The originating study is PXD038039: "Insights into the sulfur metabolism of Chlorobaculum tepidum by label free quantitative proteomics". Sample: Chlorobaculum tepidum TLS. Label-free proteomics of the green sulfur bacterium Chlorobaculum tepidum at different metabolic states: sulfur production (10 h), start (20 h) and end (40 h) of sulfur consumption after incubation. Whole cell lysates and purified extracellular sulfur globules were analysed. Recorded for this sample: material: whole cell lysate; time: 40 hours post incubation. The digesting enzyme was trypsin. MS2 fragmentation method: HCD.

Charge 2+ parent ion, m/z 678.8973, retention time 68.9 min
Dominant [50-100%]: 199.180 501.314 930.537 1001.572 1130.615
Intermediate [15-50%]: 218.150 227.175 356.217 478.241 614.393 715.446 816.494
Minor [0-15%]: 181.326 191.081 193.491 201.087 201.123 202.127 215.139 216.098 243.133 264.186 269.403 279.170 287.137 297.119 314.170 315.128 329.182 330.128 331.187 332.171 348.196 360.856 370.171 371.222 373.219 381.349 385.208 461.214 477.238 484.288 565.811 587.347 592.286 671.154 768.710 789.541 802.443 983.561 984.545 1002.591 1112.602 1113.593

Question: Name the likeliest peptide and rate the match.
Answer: LIEANTTIPTRK (99%)

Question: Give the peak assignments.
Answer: 199.180 (a2), 201.087 (int EA), 215.139 (int TI), 216.098 (int NT), 227.175 (b2), 243.133 (int IE), 287.137 (int ANT), 297.119 (int EAN-H2O), 314.170 (int IEA), 315.128 (int EAN), 356.217 (b3), 484.288 (y4-NH3), 501.314 (y4), 565.811 (y10++), 614.393 (y5), 715.446 (y6), 816.494 (y7), 930.537 (y8), 983.561 (y9-H2O), 984.545 (y9-NH3), 1001.572 (y9), 1112.602 (y10-H2O), 1113.593 (y10-NH3), 1130.615 (y10)

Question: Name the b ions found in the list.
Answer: b2 and b3.

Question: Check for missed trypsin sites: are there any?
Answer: 1; cleavage was missed after R11.